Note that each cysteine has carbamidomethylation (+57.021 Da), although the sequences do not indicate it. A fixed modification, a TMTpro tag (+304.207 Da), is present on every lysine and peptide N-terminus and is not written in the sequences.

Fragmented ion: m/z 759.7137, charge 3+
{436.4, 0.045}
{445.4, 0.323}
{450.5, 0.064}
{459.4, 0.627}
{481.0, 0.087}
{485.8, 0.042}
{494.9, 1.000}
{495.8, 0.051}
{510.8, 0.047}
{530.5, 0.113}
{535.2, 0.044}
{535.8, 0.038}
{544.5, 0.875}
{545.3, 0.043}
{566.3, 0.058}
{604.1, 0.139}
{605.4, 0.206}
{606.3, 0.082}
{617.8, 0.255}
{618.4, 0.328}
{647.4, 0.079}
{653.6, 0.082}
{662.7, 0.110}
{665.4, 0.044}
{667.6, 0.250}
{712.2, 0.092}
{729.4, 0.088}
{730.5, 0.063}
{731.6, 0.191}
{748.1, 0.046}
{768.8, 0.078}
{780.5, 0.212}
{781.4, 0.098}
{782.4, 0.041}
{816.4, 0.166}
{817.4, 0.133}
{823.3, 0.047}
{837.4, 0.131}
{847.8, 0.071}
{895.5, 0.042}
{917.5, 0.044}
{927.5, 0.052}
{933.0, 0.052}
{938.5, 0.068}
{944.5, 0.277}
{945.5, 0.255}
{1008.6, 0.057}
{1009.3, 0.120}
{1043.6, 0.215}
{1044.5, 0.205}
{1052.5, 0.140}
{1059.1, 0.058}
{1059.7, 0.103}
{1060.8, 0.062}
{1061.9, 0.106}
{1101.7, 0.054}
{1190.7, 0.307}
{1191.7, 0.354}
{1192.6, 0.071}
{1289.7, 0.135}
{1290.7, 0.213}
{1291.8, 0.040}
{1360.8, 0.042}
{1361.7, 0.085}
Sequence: CLSDHAVFVQSYYLDR, probability 0.99
Elemental formula: C96[13C]7H154N24[15N]2O30S
Theoretical neutral mass: 2276.1220 Da
Precursor error: -1.2 ppm
Share of listed intensity explained: 54%
Cleavages seen: 11 of 15
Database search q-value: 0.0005
Source protein: Mothers against decapentaplegic homolog 4 (SMAD4, Q13485)
Precursor neutral mass: 2276.119 Da
Order not shown by the fragments: L2-S3, Y13-R16
Ions assigned: 566.3 = y4 | 729.4 = y5 | 816.4 = y6 | 944.5 = y7 | 1043.6 = y8 | 1190.7 = y9 | 1289.7 = y10 | 1360.8 = y11 | 605.4 = y15^3+ | 665.4 = b3 | 780.5 = b4 | 917.5 = b5 | 459.4 = b5^2+ | 494.9 = b6^2+ | 544.5 = b7^2+ | 617.8 = b8^2+ | 667.6 = b9^2+ | 731.6 = b10^2+ | 927.5 = y7-NH3 | 647.4 = b3-H2O | 781.4 = b4 iso1

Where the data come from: Source species: Homo sapiens. Sample conditions: strain: HEK293T; material: cell lysate, soluble fraction after heating; treatment: thermal gradient 42-62 °C (PISA); fraction: 3. Enzymatic digestion was performed using trypsin. The fragmentation method was CID, and the measurements were made on Orbitrap Eclipse. MS2 resolution: low (0.5 m/z tolerance).